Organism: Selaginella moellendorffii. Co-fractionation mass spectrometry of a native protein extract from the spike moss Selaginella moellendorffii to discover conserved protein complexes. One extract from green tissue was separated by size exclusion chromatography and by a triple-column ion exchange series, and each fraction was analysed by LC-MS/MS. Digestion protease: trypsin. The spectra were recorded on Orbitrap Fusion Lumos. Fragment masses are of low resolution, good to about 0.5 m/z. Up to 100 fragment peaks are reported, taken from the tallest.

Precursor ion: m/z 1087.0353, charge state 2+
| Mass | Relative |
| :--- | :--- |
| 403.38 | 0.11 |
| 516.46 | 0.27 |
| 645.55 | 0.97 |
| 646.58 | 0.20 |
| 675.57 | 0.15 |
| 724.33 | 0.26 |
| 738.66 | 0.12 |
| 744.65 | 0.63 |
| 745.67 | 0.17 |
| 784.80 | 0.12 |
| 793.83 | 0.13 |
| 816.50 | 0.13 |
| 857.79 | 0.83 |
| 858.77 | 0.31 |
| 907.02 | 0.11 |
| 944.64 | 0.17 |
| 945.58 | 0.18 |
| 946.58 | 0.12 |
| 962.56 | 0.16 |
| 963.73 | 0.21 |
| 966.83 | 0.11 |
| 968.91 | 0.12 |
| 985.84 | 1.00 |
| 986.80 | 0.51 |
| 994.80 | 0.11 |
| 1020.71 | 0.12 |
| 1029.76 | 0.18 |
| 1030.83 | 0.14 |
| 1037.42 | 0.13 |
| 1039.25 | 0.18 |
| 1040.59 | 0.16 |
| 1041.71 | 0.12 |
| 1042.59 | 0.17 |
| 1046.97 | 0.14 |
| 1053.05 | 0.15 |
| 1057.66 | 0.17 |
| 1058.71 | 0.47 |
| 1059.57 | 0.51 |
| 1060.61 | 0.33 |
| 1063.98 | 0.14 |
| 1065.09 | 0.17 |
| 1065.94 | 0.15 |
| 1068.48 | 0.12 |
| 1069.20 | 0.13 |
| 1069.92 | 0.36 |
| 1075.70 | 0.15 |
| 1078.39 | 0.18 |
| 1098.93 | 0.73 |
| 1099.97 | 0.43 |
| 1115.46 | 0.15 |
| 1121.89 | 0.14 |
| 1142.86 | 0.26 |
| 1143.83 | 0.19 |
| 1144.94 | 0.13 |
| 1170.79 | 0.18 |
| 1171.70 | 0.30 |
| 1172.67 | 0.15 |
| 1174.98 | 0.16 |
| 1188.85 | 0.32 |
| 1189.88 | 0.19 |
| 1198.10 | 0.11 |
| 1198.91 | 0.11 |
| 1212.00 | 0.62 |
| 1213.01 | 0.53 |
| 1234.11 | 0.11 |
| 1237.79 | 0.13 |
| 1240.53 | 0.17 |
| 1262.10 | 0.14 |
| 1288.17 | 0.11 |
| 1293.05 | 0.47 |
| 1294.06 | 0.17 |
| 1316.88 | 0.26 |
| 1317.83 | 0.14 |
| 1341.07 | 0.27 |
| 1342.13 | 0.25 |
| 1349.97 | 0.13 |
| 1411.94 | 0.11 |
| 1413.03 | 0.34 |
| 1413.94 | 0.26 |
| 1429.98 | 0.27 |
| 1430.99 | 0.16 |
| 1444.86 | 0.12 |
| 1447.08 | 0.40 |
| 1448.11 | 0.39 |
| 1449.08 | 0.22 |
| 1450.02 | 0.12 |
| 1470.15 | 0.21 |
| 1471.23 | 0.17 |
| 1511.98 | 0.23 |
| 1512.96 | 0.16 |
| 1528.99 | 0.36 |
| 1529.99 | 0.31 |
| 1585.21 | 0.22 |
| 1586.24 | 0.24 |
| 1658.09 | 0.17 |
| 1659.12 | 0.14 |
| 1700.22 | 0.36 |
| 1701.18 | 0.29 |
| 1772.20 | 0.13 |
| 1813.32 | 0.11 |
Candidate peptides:
  QDMVDDEELLQLVELEVR (prob. 99%)
Elemental formula: C92H153N23O35S; Theoretical neutral mass: 2172.0620 Da; Precursor error: -2.7 ppm; Intensity explained: 58%; Cleavages seen: 12 of 17; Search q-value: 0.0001; Species: Selaginella moellendorffii; Observed mass: 2172.056 Da
Annotation:
403.38 y3
516.46 y4
645.55 y5
646.58 y5 isotope
744.65 y6
745.67 y6 isotope
816.50 b7-NH3
857.79 y7
858.77 y7 isotope
944.64 b8-H2O
945.58 b8-NH3
946.58 b8-NH3 isotope
962.56 b8
985.84 y8
986.80 y8 isotope
1057.66 b9-H2O
1075.70 b9
1078.39 precursor-H2O²⁺
1098.93 y9
1099.97 y9 isotope
1170.79 b10-H2O
1171.70 b10-NH3
1172.67 b10-NH3 isotope
1188.85 b10
1189.88 b10 isotope
1212.00 y10
1213.01 y10 isotope
1316.88 b11
1317.83 b11 isotope
1341.07 y11
1342.13 y11 isotope
1411.94 b12-H2O
1429.98 b12
1430.99 b12 isotope
1470.15 y12
1471.23 y12 isotope
1511.98 b13-NH3
1512.96 b13-NH3 isotope
1528.99 b13
1529.99 b13 isotope
1585.21 y13
1586.24 y13 isotope
1658.09 b14
1659.12 b14 isotope
1700.22 y14
1701.18 y14 isotope